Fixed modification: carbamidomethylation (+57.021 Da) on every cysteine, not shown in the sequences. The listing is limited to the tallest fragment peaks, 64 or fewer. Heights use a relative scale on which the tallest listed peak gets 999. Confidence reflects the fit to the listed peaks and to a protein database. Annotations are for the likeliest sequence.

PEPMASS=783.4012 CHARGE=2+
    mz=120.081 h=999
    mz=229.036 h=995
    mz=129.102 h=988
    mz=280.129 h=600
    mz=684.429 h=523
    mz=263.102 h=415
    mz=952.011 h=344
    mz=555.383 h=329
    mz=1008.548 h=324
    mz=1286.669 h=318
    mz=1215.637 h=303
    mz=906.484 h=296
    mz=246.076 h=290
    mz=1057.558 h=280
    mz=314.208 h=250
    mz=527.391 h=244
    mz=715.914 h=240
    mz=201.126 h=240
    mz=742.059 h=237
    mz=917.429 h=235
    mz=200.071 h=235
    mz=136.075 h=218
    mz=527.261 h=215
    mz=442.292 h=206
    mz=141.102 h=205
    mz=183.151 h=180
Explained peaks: 280.129 = y2 +NF, 555.383 = b5, 684.429 = b6 +E, 1057.558 = b10, 1215.637 = b12 +TG, 1286.669 = b13 +A, 263.102 = y2-NH3, 527.391 = a5, 314.208 = int. LSL, 120.081 = immonium F
Best match: KLSLLEVGCGTGANF - good, 90%
Molecular formula: C68H112N18O22S
Mass error: -2.6 ppm
Explained intensity: 44%
Bonds covered: 5 of 14
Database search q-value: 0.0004
Residues whose order the peaks leave open: K1-L5, V7-G10, T11-G12, N14-F15

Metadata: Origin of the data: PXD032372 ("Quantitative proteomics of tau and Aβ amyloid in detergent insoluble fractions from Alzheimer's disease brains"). Material from Homo sapiens was analysed. Recorded for this sample: material: frontal cortex; clinical group: Alzheimer's disease. The digestion used Lys-N. Instrument = Orbitrap Eclipse; fragmentation = HCD.